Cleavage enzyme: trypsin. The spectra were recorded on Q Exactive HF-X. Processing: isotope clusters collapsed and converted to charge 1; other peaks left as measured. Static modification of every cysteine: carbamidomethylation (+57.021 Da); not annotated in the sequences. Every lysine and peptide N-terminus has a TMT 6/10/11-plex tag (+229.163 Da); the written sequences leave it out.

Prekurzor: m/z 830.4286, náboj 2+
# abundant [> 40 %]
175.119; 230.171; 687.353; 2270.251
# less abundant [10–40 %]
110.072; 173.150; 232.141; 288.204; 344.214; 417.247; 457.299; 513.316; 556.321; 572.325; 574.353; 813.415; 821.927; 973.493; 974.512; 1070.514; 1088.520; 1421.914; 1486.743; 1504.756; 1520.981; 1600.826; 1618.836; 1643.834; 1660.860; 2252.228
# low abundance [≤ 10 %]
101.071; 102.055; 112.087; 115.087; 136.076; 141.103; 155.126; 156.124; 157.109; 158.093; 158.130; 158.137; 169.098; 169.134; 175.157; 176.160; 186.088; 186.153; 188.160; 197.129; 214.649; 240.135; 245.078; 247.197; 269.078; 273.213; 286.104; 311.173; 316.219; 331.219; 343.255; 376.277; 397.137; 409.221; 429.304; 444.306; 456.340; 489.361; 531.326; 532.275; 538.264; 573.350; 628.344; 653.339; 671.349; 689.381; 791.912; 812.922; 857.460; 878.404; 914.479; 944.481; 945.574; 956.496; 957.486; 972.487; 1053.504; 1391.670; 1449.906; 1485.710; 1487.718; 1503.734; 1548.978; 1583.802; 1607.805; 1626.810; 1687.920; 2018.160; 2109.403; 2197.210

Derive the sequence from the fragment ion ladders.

At charge 2+, a precursor m/z of 830.4286 gives a neutral mass of 1658.843 Da.

y ladder as read from the C-terminus, with water plus a proton (19.018) as the base:
y1 175.119: +156.101 = R
y2 288.204: +113.085 = L/I
y3 444.306: +156.102 = R
y4 573.350: +129.044 = E
Step from the last y ion to MH+: 1086.50 = a stretch of undetermined residues

b ladder from the N-terminus, baseline proton = 1.007:
b1 344.214: +343.207 = N with the terminal +229.16
b2 457.299: +113.085 = L/I
b3 572.325: +115.026 = D
b4 687.353: +115.028 = D
b6 857.460: +170.107 = a gap that may be A + V, or G + L/I (this step gives no order)
b7 972.487: +115.027 = D

Given the precursor mass, the b ion at 972.487 and the y ion at 573.350 break bonds that are 115.02 apart: D

What the steps support is NLDD<gap 170.107>DDERLR; they leave the rest open. I and L are not distinguished.

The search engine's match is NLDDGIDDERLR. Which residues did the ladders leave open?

GI weighs 170.106, for the gap of 170.107.
Peptide mass: 1658.843 Da (calculated).

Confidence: 0.99
Ion assignments:
175.119 y1+
288.204 y2+
444.306 y3+
573.350 y4+
344.214 b1+
457.299 b2+
572.325 b3+
687.353 b4+
857.460 b6+
972.487 b7+
157.109 y1-H2O+
158.093 y1-NH3+
556.321 y4-NH3+
671.349 y5-NH3+
316.219 a1+
429.304 a2+
102.055 E immonium
112.087 R-NH3 immonium
230.171 tag ion